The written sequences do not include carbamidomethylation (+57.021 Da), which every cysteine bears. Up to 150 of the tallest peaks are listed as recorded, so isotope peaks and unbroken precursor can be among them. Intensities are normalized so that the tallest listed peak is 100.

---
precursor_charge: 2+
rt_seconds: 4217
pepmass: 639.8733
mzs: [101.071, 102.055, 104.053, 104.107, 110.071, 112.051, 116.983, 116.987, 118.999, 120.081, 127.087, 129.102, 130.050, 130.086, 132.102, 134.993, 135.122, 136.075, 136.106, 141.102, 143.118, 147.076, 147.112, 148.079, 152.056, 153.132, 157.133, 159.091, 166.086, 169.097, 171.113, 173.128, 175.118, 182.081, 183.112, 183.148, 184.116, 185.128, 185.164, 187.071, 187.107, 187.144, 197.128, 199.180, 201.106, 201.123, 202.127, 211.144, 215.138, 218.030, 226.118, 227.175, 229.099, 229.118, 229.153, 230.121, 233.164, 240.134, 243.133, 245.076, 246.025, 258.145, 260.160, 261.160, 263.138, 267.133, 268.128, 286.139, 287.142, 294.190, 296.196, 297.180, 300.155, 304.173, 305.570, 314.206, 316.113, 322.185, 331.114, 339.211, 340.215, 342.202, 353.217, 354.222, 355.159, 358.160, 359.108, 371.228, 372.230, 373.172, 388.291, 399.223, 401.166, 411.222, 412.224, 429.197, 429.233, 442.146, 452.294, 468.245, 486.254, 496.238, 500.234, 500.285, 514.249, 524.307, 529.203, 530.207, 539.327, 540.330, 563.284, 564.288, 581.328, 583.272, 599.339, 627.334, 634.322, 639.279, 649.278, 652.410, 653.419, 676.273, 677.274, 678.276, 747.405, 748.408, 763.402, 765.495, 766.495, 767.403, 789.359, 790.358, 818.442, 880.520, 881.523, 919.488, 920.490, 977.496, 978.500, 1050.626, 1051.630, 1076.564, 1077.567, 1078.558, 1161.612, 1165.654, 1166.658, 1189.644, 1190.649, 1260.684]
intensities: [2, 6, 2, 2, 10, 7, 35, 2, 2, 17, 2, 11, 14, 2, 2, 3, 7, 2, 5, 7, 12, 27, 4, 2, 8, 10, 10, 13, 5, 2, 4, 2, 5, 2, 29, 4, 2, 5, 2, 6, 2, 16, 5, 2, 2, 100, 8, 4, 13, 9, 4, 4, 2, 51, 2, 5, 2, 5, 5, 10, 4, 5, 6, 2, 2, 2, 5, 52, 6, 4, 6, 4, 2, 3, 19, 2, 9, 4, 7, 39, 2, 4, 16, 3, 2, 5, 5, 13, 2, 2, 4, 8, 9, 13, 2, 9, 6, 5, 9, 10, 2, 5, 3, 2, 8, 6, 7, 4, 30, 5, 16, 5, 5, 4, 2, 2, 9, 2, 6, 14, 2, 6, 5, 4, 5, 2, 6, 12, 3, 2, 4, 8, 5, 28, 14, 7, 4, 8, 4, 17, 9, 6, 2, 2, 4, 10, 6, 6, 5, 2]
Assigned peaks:
153.132 y1 +K[Label:13C(6)]
339.211 y2 +W
452.294 y3 +I
539.327 y4 +S
652.410 y5 +I
765.495 y6 +L
880.520 y7 +D
1050.626 y9 +GL
1165.654 y10 +D
229.118 b2 +LD
286.139 b3 +G
399.223 b4 +L
514.249 b5 +D
627.334 b6 +L
135.122 y1-H2O
136.106 y1-NH3
322.185 y2-NH3
268.128 b3-H2O
496.238 b5-H2O
201.123 a2
258.145 a3
371.228 a4
486.254 a5
599.339 a6
143.118 int. GL-CO
171.113 int. GL
199.180 int. LI-CO
227.175 int. LI
296.196 int. LIS-H2O
314.206 int. LIS
342.202 int. LDL
401.166 int. DGLD
429.233 int. DLIS
500.285 int. ISIW
159.091 imm. W
202.127 a2 M+1
230.121 b2 M+1
287.142 b3 M+1
340.215 y2 M+1
372.230 a4 M+1
540.330 y4 M+1
653.419 y5 M+1
766.495 y6 M+1
881.523 y7 M+1
1051.630 y9 M+1
1166.658 y10 M+1
Possible identities:
1. LDGLDLISIWK[Label:13C(6)], 99%
PTMs: a heavy SILAC label on K11 | Molecular formula: C54[13C]6H97N13O17 | Calculated mass: 1277.7327 Da | Bonds covered: 10 of 10 | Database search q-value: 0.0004

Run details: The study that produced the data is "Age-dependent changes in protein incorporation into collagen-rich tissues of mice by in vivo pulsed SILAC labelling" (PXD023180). organism=Mus musculus. Conditions of this sample: treatment: pulsed SILAC heavy lysine diet. Protease used: trypsin. Fragmentation mode: HCD.